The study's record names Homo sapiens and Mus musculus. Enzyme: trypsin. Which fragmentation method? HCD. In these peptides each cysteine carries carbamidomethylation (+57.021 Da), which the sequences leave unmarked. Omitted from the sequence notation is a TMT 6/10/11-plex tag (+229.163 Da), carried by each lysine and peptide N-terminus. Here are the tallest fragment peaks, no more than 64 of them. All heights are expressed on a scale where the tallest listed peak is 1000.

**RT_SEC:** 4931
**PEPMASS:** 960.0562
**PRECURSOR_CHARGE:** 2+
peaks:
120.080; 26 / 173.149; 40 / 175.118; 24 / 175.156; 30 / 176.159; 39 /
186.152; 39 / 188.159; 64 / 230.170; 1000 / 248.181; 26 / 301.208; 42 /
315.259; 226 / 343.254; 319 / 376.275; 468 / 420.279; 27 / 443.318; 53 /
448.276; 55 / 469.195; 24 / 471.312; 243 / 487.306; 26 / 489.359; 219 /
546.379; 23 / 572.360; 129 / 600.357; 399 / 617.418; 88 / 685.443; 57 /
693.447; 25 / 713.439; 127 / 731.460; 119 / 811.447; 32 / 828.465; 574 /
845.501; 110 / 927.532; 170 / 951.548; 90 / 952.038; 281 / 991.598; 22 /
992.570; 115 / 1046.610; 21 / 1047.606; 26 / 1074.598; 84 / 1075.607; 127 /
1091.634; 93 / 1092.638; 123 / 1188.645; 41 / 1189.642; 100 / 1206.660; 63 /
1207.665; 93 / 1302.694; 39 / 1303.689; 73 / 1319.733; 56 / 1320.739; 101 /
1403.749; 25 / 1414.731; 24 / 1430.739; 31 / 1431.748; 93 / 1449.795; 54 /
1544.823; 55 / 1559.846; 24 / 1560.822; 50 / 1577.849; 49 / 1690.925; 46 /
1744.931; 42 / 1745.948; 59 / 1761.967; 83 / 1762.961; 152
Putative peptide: LQEIDVFNNQLK
Match probability: 99%
Formula: C81[13C]8H145N19[15N]2O25 | Monoisotopic mass: 1918.0930 Da | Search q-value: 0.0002 | Protein: Intersectin-1 (Itsn1, Q9Z0R4) | Location: 596-607 | Taxon: Mus musculus | Measured neutral mass: 1918.098 Da | Stretches of unproven order: none
Matched peaks: 230.170 -> tag ion; 828.465 -> b5; 376.275 -> y1; 600.357 -> b3; 343.254 -> b1; 471.312 -> b2; 315.259 -> a1; 489.359 -> y2; 927.532 -> b6; 572.360 -> a3; 713.439 -> b4; 1092.638 -> y7 M+1; 731.460 -> y4; 992.570 -> y6; 845.501 -> y5; 1189.642 -> y8-NH3; 1091.634 -> y7; 1207.665 -> y8 M+1; 951.548 -> prec-NH3^2; 617.418 -> y3; 1074.598 -> b7; 1206.660 -> y8; 685.443 -> a4; 443.318 -> a2; 1188.645 -> b8; 1302.694 -> b9; 1430.739 -> b10; 1047.606 -> a7 M+1; 120.080 -> F immonium; 1046.610 -> a7